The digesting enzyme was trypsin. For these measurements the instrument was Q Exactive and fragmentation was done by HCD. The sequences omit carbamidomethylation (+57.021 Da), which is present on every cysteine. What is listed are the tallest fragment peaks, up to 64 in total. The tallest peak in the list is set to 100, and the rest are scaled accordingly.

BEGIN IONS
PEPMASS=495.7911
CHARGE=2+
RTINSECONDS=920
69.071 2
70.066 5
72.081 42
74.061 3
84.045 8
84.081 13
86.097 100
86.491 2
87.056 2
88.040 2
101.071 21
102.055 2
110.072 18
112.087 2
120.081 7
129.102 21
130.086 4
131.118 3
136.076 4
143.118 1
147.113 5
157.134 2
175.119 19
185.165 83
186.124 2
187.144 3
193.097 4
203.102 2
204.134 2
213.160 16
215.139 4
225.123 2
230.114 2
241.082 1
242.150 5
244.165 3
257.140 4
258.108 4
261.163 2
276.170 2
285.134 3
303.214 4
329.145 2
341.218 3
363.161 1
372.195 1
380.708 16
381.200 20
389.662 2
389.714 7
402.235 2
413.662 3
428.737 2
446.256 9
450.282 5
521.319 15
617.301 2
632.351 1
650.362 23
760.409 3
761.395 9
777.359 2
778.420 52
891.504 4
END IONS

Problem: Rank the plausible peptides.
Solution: VIQEAFKR
Estimated probability: 99%
Other possibilities: none in contention

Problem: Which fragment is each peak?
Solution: 72.081 V immonium; 84.045 E-H2O immonium; 84.081 K-NH3 immonium; 86.097 L/I immonium; 101.071 Q immonium; 102.055 E immonium; 112.087 R-NH3 immonium; 120.081 F immonium; 175.119 y1; 185.165 a2; 213.160 b2; 230.114 internal QE-CO; 242.150 internal IQ; 258.108 internal QE; 261.163 y4^2+; 276.170 internal FK; 303.214 y2; 329.145 internal QEA; 341.218 b3; 380.708 y6-H2O^2+; 381.200 y6-NH3^2+; 389.714 y6^2+; 446.256 y7^2+; 450.282 y3; 521.319 y4; 632.351 y5-H2O; 650.362 y5; 760.409 y6-H2O; 761.395 y6-NH3; 778.420 y6; 891.504 y7

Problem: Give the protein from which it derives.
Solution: A-type ATP synthase subunit E (atpE, A0A842YR61, Methanothermobacter thermautotrophicus), residues 83 to 90 (shared; other genes: 1).

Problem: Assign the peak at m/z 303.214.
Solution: The signal at m/z 303.214 is annotated y2: the last 2 residues (KR), charge 1+.

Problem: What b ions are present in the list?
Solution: b2 and b3.

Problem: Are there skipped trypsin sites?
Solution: 1 (after K7).